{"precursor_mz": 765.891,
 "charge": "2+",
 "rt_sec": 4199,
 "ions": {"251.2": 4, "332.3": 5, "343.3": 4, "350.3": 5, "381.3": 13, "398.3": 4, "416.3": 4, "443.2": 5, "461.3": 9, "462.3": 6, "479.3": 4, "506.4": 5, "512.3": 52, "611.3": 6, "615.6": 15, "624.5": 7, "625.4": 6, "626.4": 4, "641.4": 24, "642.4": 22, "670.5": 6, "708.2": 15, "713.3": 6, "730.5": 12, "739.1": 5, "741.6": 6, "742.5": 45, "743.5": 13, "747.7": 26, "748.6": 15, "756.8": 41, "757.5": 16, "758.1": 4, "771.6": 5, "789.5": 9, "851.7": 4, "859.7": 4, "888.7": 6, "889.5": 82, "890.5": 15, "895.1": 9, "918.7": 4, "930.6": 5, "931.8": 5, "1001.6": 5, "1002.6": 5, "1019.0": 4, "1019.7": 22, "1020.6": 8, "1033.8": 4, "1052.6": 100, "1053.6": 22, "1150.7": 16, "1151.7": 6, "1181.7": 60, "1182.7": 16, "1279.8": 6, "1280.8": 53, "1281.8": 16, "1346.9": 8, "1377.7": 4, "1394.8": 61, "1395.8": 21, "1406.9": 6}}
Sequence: K(+8)NVEYFTEMPVR(+10), probability 99%
Modified residues: a heavy SILAC label on K1 and a heavy SILAC label on R12 | Elemental formula: C56[13C]12H105N11[15N]6O20S | Matched intensity: 77% | Backbone bonds with an ion: 10 of 11 | Protein match: Alkaline shock response membrane anchor protein AmaP (NWMN_2088, A0A0H3K9V4) | Residues: 154-165 | Precursor neutral mass: 1529.767 Da
Interpreted peaks: b2+ at 251.2, b3-H2O+ at 332.3, b3+ at 350.3, y3+ at 381.3, b4-H2O+ at 461.3, b4+ at 479.3, y4+ at 512.3, b10-H2O++ at 615.6, y5+ at 641.4, b5+ at 642.4, y6+ at 742.5, y6+ isotope at 743.5, prec-H2O++ at 756.8, b6-H2O+ at 771.6, b6+ at 789.5, y7+ at 889.5, b8-H2O+ at 1001.6, b8-NH3+ at 1002.6, b8+ at 1019.7, b8+ isotope at 1020.6, y8+ at 1052.6, y8+ isotope at 1053.6, b9+ at 1150.7, b9+ isotope at 1151.7, y9+ at 1181.7, y9+ isotope at 1182.7, y10+ at 1280.8, y10+ isotope at 1281.8, b11+ at 1346.9, y11-NH3+ at 1377.7, y11+ at 1394.8, y11+ isotope at 1395.8

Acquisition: Taxonomy: Staphylococcus aureus subsp. aureus str. Newman. Cleavage enzyme: trypsin. Frag. method: CID. MS2 resolution: low (0.5 m/z tolerance).